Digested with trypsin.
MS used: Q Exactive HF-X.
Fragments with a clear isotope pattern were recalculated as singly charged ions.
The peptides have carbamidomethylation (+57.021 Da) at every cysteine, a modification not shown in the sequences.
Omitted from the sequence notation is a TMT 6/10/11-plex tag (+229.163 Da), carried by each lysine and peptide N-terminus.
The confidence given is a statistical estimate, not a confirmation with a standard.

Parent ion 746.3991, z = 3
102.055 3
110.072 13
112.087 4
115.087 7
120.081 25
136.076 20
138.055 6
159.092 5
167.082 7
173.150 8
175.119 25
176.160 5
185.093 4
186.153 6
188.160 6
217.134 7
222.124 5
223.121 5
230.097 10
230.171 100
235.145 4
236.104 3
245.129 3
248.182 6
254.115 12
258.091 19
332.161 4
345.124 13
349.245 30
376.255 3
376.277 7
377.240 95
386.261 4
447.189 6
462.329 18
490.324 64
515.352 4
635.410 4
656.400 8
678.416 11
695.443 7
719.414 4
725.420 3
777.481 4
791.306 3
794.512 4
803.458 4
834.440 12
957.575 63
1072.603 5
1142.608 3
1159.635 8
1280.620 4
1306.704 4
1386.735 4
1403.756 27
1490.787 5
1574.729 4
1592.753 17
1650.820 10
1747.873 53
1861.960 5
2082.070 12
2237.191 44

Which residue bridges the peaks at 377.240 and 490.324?
Gap: 113.084 | Match: leucine or isoleucine (L/I) | Residue mass: 113.084

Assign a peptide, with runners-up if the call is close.
FIPCSPFSDYVYKR
Estimated confidence: 99%
Could also be: none

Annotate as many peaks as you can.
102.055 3 ?
110.072 13 ?
112.087 4 R-NH3 immonium
115.087 7 ?
120.081 25 F immonium
136.076 20 Y immonium
138.055 6 ?
159.092 5 ?
167.082 7 int. SP-H2O
173.150 8 ?
175.119 25 y1
176.160 5 ?
185.093 4 int. SP
186.153 6 ?
188.160 6 ?
217.134 7 int. PF-CO
222.124 5 ?
223.121 5 ?
230.097 10 int. PC-CO
230.171 100 intact tag
235.145 4 ?
236.104 3 ?
245.129 3 int. PF
248.182 6 ?
254.115 12 ?
258.091 19 int. PC
332.161 4 int. SPF
345.124 13 int. PCS
349.245 30 a1
376.255 3 ?
376.277 7 ?
377.240 95 b1
386.261 4 ?
447.189 6 int. PFSD
462.329 18 a2
490.324 64 b2
515.352 4 y2-NH3
635.410 4 ?
656.400 8 ?
678.416 11 y3-NH3
695.443 7 y3
719.414 4 ?
725.420 3 ?
777.481 4 y4-NH3
791.306 3 ?
794.512 4 y4
803.458 4 ?
834.440 12 b5
957.575 63 y5
1072.603 5 y6
1142.608 3 y7-NH3
1159.635 8 y7
1280.620 4 b9
1306.704 4 y8
1386.735 4 y9-NH3
1403.756 27 y9
1490.787 5 y10
1574.729 4 ?
1592.753 17 ?
1650.820 10 y11
1747.873 53 y12
1861.960 5 ?
2082.070 12 ?
2237.191 44 precursor

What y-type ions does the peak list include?
y1, y3, y4, y5, y6, y7, y8, y9, y10, y11 and y12.

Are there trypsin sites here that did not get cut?
Missed cleavage count: 1; located after K13.

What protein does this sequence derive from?
Dihydropyrimidinase-related protein 3 (DPYSL3, Q14195), residues 468 to 481.

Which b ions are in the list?
b1, b2, b5 and b9.